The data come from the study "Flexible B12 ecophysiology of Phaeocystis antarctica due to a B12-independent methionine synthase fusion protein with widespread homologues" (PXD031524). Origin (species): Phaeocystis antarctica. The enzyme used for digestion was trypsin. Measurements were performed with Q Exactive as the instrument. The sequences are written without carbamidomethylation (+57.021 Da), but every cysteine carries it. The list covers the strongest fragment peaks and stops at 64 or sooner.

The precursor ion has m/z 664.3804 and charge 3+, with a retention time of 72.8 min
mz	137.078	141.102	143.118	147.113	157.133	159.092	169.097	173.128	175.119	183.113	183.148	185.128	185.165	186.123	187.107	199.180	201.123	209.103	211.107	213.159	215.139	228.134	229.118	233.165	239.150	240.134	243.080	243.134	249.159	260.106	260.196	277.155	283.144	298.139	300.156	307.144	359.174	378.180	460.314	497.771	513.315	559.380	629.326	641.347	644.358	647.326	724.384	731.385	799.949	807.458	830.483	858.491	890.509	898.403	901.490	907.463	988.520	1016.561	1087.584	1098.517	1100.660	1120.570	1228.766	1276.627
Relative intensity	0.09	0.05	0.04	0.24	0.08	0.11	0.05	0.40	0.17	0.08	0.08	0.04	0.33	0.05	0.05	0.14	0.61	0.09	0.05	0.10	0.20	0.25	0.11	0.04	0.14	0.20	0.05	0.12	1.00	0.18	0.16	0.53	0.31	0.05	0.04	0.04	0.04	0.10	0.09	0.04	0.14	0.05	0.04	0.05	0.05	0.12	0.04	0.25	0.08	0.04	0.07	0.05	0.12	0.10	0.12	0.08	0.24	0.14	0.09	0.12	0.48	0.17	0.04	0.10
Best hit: YLVQMQKPLTTEVTVLK
Match probability: 0.99
Other candidates: -
Modified residues: none; Elemental formula: C91H155N21O26S; Monoisotopic mass: 1990.1173 Da; Precursor error: +1.0 ppm; Bonds covered: 9 of 16; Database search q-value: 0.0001; Residues the ladder does not order: Y1-L2, V3-Q6, T10-E12, T14-V15
Labelled peaks: 147.113 (y1) | 260.196 (y2) | 460.314 (y4) | 559.380 (y5) | 890.509 (y8) | 1100.660 (y10) | 1228.766 (y11) | 277.155 (b2) | 988.520 (b8) | 799.949 (y14-NH3++) | 249.159 (a2) | 359.174 (int. VQM) | 641.347 (int. PLTTEV)